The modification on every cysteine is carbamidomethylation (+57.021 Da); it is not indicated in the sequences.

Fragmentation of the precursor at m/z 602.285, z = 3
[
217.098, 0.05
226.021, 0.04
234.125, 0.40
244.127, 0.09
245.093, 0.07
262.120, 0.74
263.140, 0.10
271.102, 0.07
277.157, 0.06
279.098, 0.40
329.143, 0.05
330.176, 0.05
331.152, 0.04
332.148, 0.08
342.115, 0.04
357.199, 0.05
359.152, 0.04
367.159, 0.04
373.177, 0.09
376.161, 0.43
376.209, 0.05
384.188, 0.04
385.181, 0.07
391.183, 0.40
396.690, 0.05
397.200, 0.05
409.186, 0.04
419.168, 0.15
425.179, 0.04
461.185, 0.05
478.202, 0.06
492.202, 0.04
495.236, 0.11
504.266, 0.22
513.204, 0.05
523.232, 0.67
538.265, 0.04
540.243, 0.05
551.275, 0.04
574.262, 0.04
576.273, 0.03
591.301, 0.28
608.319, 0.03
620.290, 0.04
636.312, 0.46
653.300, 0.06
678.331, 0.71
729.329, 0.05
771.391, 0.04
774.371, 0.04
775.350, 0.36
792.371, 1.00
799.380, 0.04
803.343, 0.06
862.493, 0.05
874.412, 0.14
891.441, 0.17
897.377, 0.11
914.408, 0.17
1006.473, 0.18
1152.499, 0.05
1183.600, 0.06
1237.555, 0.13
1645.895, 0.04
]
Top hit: NFNFLYDVNSSIEDK 0.99
PTMs: none | Monoisotopic mass: 1803.8315 Da | Cleavages seen: 11 of 14 | Taxon: Saccharomyces cerevisiae | Neutral mass: 1803.833 Da | Stretches of unproven order: N1-F2, E13-K15
Fragment assignments:
792.371: y7
262.120: b2
678.331: y6
523.232: b4
636.312: b5
376.161: b3
234.125: a2
391.183: y3
279.098: internal-YD
775.350: y7-NH3
591.301: y5
504.266: y4
1006.473: y9
914.408: b7
891.441: y8
874.412: y8-NH3
495.236: a4
897.377: b7-NH3
373.177: y3-H2O
244.127: y2-H2O
245.093: b2-NH3
277.157: internal-LY
1152.499: y10-NH3
329.143: internal-DVN
396.690: y7²⁺
331.152: y6-NH3²⁺
409.186: internal-FNF
799.380: b6
774.371: y7-H2O
574.262: y5-NH3
538.265: internal-NFLY
576.273: y10-H2O²⁺
608.319: a5

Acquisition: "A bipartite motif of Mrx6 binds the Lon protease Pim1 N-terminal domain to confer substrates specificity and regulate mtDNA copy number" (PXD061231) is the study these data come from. Taxonomy: Saccharomyces cerevisiae. Sample details: material: mitochondria. Enzyme used for proteolysis: trypsin. Instrument = impact II. The peak lists were processed by MaxQuant, which moves fragments of known charge to their 1+ m/z.